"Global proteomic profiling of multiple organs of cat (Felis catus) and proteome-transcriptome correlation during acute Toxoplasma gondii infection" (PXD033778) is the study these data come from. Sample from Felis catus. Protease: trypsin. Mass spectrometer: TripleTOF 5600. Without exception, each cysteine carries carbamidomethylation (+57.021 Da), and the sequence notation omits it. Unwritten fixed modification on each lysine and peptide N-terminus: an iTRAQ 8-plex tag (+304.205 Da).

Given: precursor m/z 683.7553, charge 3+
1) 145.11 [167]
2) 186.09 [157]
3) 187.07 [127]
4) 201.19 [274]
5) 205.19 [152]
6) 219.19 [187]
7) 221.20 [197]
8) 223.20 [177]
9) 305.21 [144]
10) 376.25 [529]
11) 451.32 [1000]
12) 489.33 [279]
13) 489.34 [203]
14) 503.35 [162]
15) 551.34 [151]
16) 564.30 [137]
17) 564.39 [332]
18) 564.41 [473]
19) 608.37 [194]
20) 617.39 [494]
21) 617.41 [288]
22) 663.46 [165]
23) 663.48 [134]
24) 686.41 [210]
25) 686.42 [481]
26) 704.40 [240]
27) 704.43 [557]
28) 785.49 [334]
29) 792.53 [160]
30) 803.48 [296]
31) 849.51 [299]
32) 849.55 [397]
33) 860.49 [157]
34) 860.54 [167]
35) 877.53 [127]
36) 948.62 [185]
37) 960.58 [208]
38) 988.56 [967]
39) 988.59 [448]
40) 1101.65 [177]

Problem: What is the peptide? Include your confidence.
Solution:
#1 ALQSVGQIVGEVLK (confidence 99%)

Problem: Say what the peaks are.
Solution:
y(1): 451.32
y(2): 564.41
y(3): 663.48
y(4): 792.53
y(5): 849.55
y(6): 948.62
b(1): 376.25
b(2): 489.33
b(3): 617.39
b(4): 704.43
b(5): 803.48
b(7): 988.56
b(8): 1101.65
b(4)-H2O: 686.41
b(5)-H2O: 785.49
a(7): 960.58
int. GQ: 186.09
int. GE: 187.07